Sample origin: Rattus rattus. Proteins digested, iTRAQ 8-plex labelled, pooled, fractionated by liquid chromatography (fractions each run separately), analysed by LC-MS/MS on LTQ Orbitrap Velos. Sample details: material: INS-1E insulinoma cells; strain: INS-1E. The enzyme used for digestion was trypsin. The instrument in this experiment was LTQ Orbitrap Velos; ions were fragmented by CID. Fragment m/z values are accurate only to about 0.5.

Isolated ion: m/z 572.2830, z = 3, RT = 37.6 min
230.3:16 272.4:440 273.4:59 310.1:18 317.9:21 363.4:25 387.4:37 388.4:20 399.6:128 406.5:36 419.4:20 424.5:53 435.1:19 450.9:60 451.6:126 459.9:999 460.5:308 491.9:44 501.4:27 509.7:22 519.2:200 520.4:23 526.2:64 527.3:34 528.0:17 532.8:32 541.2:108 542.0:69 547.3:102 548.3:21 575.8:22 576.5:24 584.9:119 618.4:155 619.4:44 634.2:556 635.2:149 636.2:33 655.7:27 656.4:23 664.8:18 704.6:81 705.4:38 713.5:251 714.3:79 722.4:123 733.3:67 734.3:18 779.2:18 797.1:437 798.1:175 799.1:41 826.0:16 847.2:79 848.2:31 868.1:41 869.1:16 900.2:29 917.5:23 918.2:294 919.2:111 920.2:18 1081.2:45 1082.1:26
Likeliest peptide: (+304.21)-TLVDNAYSC(+57.02)DPR
How sure: 0.99
Modifications: an iTRAQ 8-plex tag on the N-terminus and carbamidomethylation on C9 | Theoretical neutral mass: 1713.8299 Da | Mass error: -1.6 ppm | Protein match: DnaJ homolog subfamily C member 2 (Dnajc2, Q7TQ20) | Protein positions: 268-279 | Observed mass: 1713.827 Da
What each peak is:
230.3 16 ?
272.4 440 y2
273.4 59 ?
310.1 18 ?
317.9 21 ?
363.4 25 ?
387.4 37 ?
388.4 20 ?
399.6 128 y6(2+)
406.5 36 ?
419.4 20 ?
424.5 53 ?
435.1 19 ?
450.9 60 ?
451.6 126 ?
459.9 999 b6(2+)
460.5 308 ?
491.9 44 ?
501.4 27 ?
509.7 22 ?
519.2 200 b2
520.4 23 ?
526.2 64 ?
527.3 34 ?
528.0 17 ?
532.8 32 ?
541.2 108 b7(2+)
542.0 69 ?
547.3 102 y4
548.3 21 y4 iso1
575.8 22 ?
576.5 24 ?
584.9 119 b8(2+)
618.4 155 b3
619.4 44 b3 iso1
634.2 556 y5
635.2 149 y5 iso1
636.2 33 ?
655.7 27 ?
656.4 23 ?
664.8 18 ?
704.6 81 ?
705.4 38 ?
713.5 251 b10-H2O(2+)
714.3 79 ?
722.4 123 b10(2+)
733.3 67 b4
734.3 18 b4 iso1
779.2 18 ?
797.1 437 y6
798.1 175 y6 iso1
799.1 41 ?
826.0 16 ?
847.2 79 b5
848.2 31 b5 iso1
868.1 41 y7
869.1 16 y7 iso1
900.2 29 ?
917.5 23 ?
918.2 294 b6
919.2 111 b6 iso1
920.2 18 ?
1081.2 45 ?
1082.1 26 ?